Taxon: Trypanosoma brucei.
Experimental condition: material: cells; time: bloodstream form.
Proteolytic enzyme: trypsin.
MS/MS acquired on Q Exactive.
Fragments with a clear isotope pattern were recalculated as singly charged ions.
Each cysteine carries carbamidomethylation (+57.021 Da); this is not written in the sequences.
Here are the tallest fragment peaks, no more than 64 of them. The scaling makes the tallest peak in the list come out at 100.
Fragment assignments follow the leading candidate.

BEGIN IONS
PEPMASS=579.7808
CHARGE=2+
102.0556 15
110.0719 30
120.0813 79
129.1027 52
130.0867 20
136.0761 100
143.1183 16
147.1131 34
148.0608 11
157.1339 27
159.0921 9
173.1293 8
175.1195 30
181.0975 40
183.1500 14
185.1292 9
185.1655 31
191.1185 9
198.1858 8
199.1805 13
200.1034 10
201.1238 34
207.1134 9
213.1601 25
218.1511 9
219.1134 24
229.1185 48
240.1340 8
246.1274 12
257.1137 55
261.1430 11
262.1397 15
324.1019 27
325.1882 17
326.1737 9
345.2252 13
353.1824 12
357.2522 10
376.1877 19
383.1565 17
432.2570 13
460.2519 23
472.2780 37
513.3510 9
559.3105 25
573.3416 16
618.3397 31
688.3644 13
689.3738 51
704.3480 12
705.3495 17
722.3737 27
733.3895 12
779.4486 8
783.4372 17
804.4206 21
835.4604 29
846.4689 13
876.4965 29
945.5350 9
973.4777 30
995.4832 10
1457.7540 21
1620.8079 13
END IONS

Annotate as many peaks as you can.
y1 147.1131
y2 262.1397
y4 472.2780
y5 559.3105
y6 722.3737
y7 835.4604
y8 995.4832
b2 324.1019
y1-H2O 129.1027
y1-NH3 130.0867
y6-NH3 705.3495
int(PLD) 326.1737
imm Y 136.0761

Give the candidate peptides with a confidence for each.
YCIYSPLDK
Reliability: near certain

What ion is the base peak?
The annotation at m/z 136.0761 is imm Y, which stands for the immonium ion of tyrosine.